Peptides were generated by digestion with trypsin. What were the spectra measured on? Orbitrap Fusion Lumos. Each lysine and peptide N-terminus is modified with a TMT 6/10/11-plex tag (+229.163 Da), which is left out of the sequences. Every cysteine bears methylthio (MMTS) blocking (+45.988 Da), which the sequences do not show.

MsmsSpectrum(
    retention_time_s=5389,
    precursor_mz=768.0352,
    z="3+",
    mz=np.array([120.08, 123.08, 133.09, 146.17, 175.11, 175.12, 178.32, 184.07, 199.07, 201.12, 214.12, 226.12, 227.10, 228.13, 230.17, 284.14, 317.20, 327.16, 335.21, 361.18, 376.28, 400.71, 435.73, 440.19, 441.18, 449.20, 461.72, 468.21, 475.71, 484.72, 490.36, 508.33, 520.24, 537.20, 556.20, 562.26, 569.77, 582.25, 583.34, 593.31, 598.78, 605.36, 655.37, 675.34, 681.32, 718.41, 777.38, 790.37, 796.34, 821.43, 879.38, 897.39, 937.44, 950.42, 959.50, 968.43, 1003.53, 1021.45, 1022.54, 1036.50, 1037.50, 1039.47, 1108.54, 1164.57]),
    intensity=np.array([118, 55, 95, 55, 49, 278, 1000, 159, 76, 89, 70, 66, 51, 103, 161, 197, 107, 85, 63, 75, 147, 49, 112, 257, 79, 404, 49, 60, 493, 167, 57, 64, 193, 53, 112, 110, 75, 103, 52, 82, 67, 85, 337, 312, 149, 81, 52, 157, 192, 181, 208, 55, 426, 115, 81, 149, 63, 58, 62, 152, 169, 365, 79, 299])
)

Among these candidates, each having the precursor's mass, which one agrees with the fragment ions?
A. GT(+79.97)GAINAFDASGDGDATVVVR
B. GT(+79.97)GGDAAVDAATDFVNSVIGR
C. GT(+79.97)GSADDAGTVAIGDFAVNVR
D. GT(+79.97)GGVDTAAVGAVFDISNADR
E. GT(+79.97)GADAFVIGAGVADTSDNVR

GT(+79.97)GGVDTAAVGAVFDISNADR, option D. Count the b and y ions that match: 2 for A, 3 for B, 2 for C, 15 for D and 2 for E.

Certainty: almost certain
Peak identities: 120.08 = imm. F | 175.12 = y1 | 214.12 = int(GGV) | 228.13 = int(AVG) | 230.17 = whole tag | 361.18 = y3 | 468.21 = b2 | 562.26 = y5 | 582.25 = b4 | 583.34 = b5-H3PO4 | 675.34 = y6 | 681.32 = b5 | 790.37 = y7 | 796.34 = b6 | 879.38 = b7-H2O | 897.39 = b7 | 937.44 = y8 | 950.42 = b8-H2O | 968.43 = b8 | 1021.45 = b9-H2O | 1036.50 = y9 | 1037.50 = y9 iso1 | 1039.47 = b9 | 1164.57 = y11